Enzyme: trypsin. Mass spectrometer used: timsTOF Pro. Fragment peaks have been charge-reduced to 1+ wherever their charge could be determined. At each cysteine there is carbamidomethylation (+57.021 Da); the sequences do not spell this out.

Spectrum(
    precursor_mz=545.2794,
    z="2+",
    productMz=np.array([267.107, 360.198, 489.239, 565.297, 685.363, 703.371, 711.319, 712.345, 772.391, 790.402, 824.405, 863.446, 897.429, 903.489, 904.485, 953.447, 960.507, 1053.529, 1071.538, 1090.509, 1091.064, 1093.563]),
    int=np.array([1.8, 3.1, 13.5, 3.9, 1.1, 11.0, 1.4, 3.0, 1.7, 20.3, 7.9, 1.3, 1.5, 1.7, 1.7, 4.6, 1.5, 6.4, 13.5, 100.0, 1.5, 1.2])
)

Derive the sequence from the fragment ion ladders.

The precursor sits at m/z 545.2794 with charge 2+, so the neutral mass is 1088.544 Da.

y series | from C-terminus | start H2O + H+ (19.018):
y? 360.198: +341.180 = a gap of unknown composition
y? 489.239: +129.041 = E
y? 703.371: +214.132 = a gap that may be L/I + T (this step gives no order)
y? 790.402: +87.031 = S
y? 903.489: +113.087 = L/I
y? 960.507: +57.018 = G
Remaining mass between the last y ion and MH+: 129.04 = E

The steps fix EGLS<gap 214.132>E<gap 341.180>, where a mass stands for residues that they leave open. Mass does not tell L from I, so L stands for either.

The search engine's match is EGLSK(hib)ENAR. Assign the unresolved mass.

214.132 Da is K(hib), whose residues add up to 214.132.
341.180 Da is NAR, whose residues add up to 341.181.
The peptide's calculated mass is 1088.546 Da.

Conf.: strong
Annotated peaks:
ion	m/z
y3+	360.198
y4+	489.239
y5-H2O+	685.363
y5+	703.371
b6-H2O+	712.345
y6-H2O+	772.391
y6+	790.402
b8-H2O+	897.429
y7+	903.489
y7+ iso1	904.485
y8+	960.507